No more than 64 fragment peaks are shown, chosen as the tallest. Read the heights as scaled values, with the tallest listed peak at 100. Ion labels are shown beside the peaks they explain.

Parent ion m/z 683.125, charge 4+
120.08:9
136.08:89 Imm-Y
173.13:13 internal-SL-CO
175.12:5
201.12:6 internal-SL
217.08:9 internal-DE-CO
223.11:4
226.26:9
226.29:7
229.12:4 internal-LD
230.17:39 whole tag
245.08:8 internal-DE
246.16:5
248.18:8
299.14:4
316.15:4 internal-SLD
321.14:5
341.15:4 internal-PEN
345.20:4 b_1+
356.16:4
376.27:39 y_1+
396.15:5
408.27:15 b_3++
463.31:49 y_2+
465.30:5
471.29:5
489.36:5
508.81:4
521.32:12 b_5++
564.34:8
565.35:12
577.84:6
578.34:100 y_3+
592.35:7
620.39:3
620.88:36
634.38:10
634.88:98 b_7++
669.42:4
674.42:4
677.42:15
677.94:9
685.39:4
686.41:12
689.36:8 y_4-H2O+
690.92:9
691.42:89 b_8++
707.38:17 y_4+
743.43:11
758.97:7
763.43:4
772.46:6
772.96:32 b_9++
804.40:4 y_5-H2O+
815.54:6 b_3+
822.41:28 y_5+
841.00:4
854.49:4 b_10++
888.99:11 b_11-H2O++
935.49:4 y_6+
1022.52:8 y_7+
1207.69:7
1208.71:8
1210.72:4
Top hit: (+229.16)-DLK(+229.16)PENLLYYSLDEDSK(+229.16)
Estimated probability: 99%
Modifications: a TMT 6/10/11-plex tag on the N-terminus, a TMT 6/10/11-plex tag on K3 and a TMT 6/10/11-plex tag on K17
Intensity explained: 72%
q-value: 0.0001
From protein: Calcium/calmodulin-dependent protein kinase type 1 (CAMK1, Q14012)
Residues: 141-157
Observed mass: 2728.471 Da
Residues the ladder does not order: L2-K3, P4-E5, N6-L7

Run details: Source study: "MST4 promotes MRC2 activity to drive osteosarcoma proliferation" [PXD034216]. Sample origin: Homo sapiens. The protease here was trypsin. The spectra come from Orbitrap Fusion, and fragmentation was by HCD.